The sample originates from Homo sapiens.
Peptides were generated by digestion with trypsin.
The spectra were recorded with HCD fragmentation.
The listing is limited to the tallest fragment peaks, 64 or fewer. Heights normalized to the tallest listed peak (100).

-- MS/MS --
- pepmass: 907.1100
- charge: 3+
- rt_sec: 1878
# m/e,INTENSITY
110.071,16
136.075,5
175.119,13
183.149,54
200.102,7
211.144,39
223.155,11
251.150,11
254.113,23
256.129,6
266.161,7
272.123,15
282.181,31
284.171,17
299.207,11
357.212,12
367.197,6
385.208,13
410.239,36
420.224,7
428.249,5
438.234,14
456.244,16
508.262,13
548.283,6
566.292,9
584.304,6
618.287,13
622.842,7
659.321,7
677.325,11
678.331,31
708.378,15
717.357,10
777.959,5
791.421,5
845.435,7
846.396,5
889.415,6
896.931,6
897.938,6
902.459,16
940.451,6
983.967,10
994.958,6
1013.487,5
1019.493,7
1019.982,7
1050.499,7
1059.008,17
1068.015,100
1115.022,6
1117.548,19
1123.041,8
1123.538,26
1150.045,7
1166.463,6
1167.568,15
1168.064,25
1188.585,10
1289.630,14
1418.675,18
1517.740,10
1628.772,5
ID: SSPIAQPASSFQVETASQGHSISHHK as its M+1 isotope - 0.90
Matched intensity: 78% | Cleavages seen: 18 of 25 | Protein match: 5'-3' exoribonuclease 1 (XRN1, Q8IZH2) | Neutral mass: 2718.308 Da (M+1 peak)
Labelled peaks:
immonium H 110.071
internal PI-CO 183.149
internal AQ 200.102
internal PI 211.144
b(3)-H2O 254.113
internal PAS 256.129
y(2)-H2O 266.161
b(3) 272.123
internal PIA 282.181
y(2) 284.171
a(4) 357.212
b(4)-H2O 367.197
b(4) 385.208
internal PIAQ 410.239
a(5) 428.249
b(5)-H2O 438.234
b(5) 456.244
y(4) 508.262
b(6)-H2O 566.292
b(6) 584.304
internal PASSFQ 618.287
y(6) 708.378
y(7) 845.435
y(16)²⁺ 896.931
y(8) 902.459
y(17)²⁺ 940.451
y(18)²⁺ 983.967
y(9)-NH3 1013.487
y(19)²⁺ 1019.493
y(20)-H2O²⁺ 1059.008
y(20)²⁺ 1068.015
y(10) 1117.548
y(21)-H2O²⁺ 1123.041
y(21)-NH3²⁺ 1123.538
y(22)²⁺ 1167.568
y(22)²⁺ iso1 1168.064
y(11) 1188.585
y(12) 1289.630
y(13) 1418.675
y(14) 1517.740
y(15)-NH3 1628.772